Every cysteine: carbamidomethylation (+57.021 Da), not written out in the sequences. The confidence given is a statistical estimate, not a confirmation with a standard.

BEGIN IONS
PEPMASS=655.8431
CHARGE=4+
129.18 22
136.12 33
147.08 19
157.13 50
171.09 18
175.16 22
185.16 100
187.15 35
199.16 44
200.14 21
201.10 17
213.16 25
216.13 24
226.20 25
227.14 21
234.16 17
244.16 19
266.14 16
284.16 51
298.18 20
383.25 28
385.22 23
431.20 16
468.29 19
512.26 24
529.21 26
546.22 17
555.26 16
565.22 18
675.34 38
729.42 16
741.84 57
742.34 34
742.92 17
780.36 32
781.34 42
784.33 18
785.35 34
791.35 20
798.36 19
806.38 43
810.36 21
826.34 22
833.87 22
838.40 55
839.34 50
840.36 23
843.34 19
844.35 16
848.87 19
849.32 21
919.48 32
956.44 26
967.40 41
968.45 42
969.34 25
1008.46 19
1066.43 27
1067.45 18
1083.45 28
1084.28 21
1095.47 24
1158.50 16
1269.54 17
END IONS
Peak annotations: 147.08 -> y1 +K; 284.16 -> y2 +H; 383.25 -> y3 +V; 512.26 -> y4 +E; 675.34 -> y5 +Y; 838.40 -> y6 +Y; 967.40 -> y7 +E; 1066.43 -> y8 +V; 742.34 -> y20+++; 185.16 -> b2 +IA; 298.18 -> b3 +L; 199.16 -> b4++ +V; 129.18 -> y1-H2O; 266.14 -> y2-H2O; 157.13 -> a2; 136.12 -> Imm-Y; 1067.45 -> y8 isotope
Leading candidate: IALVVSKPTADSGLSDVEYYEVHK
Reliability: 99%
PTMs: none
Formula: C118H186N28O39
Theoretical neutral mass: 2619.3432 Da
Precursor error: +0.0 ppm
Intensity explained: 35%
Backbone bonds with an ion: 11 of 23
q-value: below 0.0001
Source protein: CHAT domain-containing protein (Tery_2236, Q112V9)
Protein positions: 164-187
Organism: Trichodesmium erythraeum
Measured neutral mass: 2619.343 Da

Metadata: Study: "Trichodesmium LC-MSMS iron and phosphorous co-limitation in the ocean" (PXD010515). Sample species: Trichodesmium erythraeum IMS101. Conditions of this sample: strain: IMS101. Proteins were subjected to digestion with trypsin. Data acquired on Orbitrap Fusion. The fragment scans are low resolution (about ±0.5 m/z).